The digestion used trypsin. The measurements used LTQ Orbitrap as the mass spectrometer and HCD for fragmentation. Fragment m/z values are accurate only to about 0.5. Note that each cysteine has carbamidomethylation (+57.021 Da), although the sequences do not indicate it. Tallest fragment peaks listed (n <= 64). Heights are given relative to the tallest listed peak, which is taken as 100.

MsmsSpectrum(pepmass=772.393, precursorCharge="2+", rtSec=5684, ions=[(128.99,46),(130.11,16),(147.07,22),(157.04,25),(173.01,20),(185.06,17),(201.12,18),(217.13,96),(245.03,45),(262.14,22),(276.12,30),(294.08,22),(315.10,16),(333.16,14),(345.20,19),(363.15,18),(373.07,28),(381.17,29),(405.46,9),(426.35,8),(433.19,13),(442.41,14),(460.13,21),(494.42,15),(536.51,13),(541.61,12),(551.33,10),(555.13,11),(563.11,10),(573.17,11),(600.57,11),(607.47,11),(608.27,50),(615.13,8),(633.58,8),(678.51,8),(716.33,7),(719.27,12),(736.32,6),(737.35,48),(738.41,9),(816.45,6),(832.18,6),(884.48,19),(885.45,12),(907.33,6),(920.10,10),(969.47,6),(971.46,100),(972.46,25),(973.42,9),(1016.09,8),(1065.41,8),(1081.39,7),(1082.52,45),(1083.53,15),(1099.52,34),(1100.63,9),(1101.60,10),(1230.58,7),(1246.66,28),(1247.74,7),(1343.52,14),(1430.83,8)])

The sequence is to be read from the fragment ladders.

The precursor ion at m/z 772.393 carries charge 2+, so its neutral mass is 1542.771 Da.

y series, read from the C-terminus, beginning at water plus a proton (19.018):
y1 147.07: +128.05 = K/Q
y2 294.08: +147.01 = F
y3 381.17: +87.09 = S
y4 494.42: +113.25 = L/I
y5 551.33: +56.91 = G
y6 608.27: +56.94 = G
y7 737.35: +129.08 = E
y8 884.48: +147.13 = F
y9 971.46: +86.98 = S
y10 1099.52: +128.06 = K/Q
y11 1246.66: +147.14 = F
y12 1343.52: +96.86 = P
y13 1430.83: +87.31 = S
What remains between the final y ion and the whole peptide (MH+)? 112.95 = L/I

b ions, from the N-terminus, starting at a proton (1.007):
b2 201.12: +200.11 = a gap consistent with A + E, or L/I + S, or T + V
b ion 573.17: +372.05 = tentatively W + W

Spectrum assigned to ISPFQSFEGGLSFK (calc. 1542.772 Da). Caveat: nothing in these steps tells L from I or K from Q.

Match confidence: 99%
Peak labels:
128.99	y1-H2O
147.07	y1
173.01	a2
201.12	b2
276.12	y2-H2O
294.08	y2
363.15	y3-H2O
381.17	y3
494.42	y4
551.33	y5
573.17	b5
608.27	y6
716.33	y13²⁺
719.27	y7-H2O
737.35	y7
738.41	y7 iso1
884.48	y8
885.45	y8 iso1
971.46	y9
972.46	y9 iso1
1081.39	y10-H2O
1082.52	y10-NH3
1083.53	y10-NH3 iso1
1099.52	y10
1100.63	y10 iso1
1246.66	y11
1247.74	y11 iso1
1343.52	y12
1430.83	y13